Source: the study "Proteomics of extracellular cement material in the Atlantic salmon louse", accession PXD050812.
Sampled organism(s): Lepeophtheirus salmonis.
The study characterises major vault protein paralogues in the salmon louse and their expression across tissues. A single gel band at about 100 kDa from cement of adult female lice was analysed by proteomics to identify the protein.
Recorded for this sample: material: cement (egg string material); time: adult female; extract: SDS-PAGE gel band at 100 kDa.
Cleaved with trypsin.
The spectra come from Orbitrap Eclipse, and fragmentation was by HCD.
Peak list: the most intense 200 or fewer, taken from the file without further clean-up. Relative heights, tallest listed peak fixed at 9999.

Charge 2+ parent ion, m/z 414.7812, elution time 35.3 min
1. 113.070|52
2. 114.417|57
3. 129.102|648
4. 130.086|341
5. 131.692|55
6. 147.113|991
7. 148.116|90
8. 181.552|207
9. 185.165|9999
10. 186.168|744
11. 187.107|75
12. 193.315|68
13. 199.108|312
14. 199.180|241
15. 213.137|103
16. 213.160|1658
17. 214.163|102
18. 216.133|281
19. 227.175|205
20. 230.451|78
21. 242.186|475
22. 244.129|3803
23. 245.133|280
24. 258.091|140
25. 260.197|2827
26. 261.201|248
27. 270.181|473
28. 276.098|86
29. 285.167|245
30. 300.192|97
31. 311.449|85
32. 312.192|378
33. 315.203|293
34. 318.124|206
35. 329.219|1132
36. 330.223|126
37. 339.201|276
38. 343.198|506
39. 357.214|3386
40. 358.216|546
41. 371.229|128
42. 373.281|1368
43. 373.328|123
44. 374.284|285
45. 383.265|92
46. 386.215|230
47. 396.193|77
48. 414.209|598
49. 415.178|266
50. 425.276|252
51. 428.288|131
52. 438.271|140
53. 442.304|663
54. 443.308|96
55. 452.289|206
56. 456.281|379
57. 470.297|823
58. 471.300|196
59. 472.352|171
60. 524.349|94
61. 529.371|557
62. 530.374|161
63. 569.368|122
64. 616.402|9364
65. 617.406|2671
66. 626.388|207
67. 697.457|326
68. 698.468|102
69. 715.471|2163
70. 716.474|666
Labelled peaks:
y1 +K: 147.113
y2 +L: 260.197
y3 +I: 373.281
y4 +V: 472.352
y5 +G: 529.371
y6 +S: 616.402
y7 +V: 715.471
b2 +LV: 213.160
b3 +S: 300.192
b4 +G: 357.214
b5 +V: 456.281
b6 +I: 569.368
y1-18: 129.102
y1-17: 130.086
y2-18: 242.186
y7-18: 697.457
b4-18: 339.201
b5-18: 438.271
a2: 185.165
a4: 329.219
a5: 428.288
internal VS: 187.107
internal IL-28: 199.180
internal IL: 227.175
internal VSG: 244.129
internal GVI: 270.181
internal VSGV: 343.198
internal GVIL: 383.265
y1 iso1: 148.116
a2 iso1: 186.168
b2 iso1: 214.163
internal VSG iso1: 245.133
y2 iso1: 261.201
a4 iso1: 330.223
b4 iso1: 358.216
y3 iso1: 374.284
y5 iso1: 530.374
y6 iso1: 617.406
y7 iso1: 716.474
Top candidate: LVSGVILK (prob. 99%)
Molecular formula: C39H73N9O10
Monoisotopic mass: 827.5480 Da
Intensity explained: 88%
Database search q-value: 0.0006
Order not shown by the fragments: none